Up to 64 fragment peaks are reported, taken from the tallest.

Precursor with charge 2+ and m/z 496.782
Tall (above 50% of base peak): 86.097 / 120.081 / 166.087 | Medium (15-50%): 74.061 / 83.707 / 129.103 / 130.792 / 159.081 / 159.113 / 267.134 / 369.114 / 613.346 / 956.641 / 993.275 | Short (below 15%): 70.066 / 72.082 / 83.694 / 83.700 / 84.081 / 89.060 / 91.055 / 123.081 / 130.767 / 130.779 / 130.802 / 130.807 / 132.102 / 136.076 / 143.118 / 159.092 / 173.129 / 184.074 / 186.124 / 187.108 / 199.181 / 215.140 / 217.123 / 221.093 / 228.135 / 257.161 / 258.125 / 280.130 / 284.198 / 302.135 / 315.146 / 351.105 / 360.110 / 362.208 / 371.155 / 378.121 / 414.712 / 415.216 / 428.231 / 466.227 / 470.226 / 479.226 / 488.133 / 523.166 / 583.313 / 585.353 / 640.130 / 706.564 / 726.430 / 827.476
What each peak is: Imm-T = 74.06, Imm-K-NH3 = 84.08, Imm-L/I = 86.10, Imm-F = 120.08, Imm-W = 159.09, y1 = 166.09, b2 = 186.12, b3 = 257.16, y2 = 267.13, int(GIL) = 284.20, int(AWG) = 315.15, y3-H2O = 362.21, int(AWGI) = 428.23, a6 = 585.35, b6 = 613.35, b7 = 726.43, b8 = 827.48
Best match: GKAWGILTF
Reliability: high, 99%
Other possibilities: none in contention
Modifications: none | Chemical formula: C49H73N11O11 | Share of listed intensity explained: 45% | Cleavages seen: 5 of 8 | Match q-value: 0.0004 | Protein: Small ribosomal subunit protein mS34 (MRPS34, P82930) | Protein positions: 112-120 | Measured neutral mass: 991.549 Da | Stretches of unproven order: G1-K2, W4-I6

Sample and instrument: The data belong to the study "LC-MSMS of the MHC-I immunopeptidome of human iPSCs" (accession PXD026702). The sample was obtained from Homo sapiens. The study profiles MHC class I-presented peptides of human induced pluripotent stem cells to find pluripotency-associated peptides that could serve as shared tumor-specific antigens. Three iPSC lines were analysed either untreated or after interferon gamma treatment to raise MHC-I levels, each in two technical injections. Sample conditions: strain: Fibro-iPSC; material: cells; treatment: interferon gamma; dose: 40 ng/mL; time: 72 hours; extract: MHC class I immunoprecipitation (W6/32). The workflow contained no protease digestion step. The mass spectrometer was Q Exactive HF.